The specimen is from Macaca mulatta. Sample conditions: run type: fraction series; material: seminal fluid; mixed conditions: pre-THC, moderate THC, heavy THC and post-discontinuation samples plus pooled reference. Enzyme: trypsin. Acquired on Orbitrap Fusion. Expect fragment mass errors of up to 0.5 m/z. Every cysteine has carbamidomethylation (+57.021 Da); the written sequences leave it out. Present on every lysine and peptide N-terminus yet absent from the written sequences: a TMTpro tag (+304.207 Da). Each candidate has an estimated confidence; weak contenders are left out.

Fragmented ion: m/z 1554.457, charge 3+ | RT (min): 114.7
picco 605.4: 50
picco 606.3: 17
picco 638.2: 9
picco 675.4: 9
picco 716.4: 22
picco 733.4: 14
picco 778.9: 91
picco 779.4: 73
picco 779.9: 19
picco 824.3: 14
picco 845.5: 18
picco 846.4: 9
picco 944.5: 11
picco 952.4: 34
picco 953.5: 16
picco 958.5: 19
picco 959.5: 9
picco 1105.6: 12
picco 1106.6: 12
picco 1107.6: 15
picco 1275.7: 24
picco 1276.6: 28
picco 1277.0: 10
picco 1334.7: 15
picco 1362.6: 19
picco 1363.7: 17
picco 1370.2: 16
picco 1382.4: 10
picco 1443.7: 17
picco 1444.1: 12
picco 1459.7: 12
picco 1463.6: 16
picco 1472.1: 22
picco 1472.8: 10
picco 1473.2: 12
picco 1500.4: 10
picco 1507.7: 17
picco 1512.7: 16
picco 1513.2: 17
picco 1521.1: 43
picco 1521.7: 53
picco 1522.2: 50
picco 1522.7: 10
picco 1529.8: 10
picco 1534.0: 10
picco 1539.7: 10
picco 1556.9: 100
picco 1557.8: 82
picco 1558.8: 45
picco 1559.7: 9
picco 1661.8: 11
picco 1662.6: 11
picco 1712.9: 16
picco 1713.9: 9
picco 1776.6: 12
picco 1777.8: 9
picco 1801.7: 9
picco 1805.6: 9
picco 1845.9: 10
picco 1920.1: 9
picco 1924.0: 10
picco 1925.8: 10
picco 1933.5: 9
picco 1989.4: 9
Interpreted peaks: y3 +PGK 605.4 | y4 +Q 733.4 | y7 +NFI 1107.6 | y9 +PA 1275.7 | y10 +S 1362.6 | y11 +P 1459.7 | y12 +P 1556.9 | y12++ 778.9 | y14 +GV 1712.9 | b4 675.4 | b6 +GI 845.5 | b7 +L 958.5 | b8 +F 1105.6 | b10 +ND 1334.7 | y4-NH3 716.4 | y3 iso1 606.3 | b6 iso1 846.4 | b7 iso1 959.5 | y10 iso1 1363.7 | y12 iso1 1557.8 | y14 iso1 1713.9
First choice: SPVSGILFNDEM[+15.9949]DDFSSPSITNQFGVPPSPANFIQPGK, 0.90
PTMs: oxidation on M12
Chemical formula: C197[13C]14H320N46[15N]4O66S
Intensity explained: 43%
Bond coverage: 13 of 37
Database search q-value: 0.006
Observed mass: 4660.349 Da